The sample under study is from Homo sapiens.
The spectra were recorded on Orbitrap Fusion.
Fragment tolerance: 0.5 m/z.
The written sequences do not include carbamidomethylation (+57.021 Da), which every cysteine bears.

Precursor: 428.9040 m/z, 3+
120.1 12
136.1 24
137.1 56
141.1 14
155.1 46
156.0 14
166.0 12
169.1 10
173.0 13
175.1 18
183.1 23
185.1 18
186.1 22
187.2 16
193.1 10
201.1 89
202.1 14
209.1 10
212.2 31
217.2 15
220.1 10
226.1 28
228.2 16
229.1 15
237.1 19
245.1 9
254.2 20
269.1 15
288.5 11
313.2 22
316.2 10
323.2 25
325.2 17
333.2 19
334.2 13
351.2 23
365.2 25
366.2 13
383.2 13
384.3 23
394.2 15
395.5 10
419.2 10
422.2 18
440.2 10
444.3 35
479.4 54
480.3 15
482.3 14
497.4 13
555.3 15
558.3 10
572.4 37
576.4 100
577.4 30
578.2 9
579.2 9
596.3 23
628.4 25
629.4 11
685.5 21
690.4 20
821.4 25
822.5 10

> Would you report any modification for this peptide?
Yes, the peptide bears a heavy SILAC label on K11.

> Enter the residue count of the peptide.
It contains 11 residues.

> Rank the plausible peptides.
LNVHMNPPQVK[+8.0142] (99%)

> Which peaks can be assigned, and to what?
137.1 (y(1)-H2O), 155.1 (y(1)), 228.2 (b(2)), 237.1 (y(2)-NH3), 254.2 (y(2)), 479.4 (y(4)), 480.3 (y(4) isotope), 576.4 (y(5)), 577.4 (y(5) isotope), 690.4 (y(6)), 821.4 (y(7)), 822.5 (y(7) isotope)

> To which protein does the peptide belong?
Signal transducer and activator of transcription 5A (STAT5A, P42229), residues 360 to 370; it is shared, with other genes numbering 1.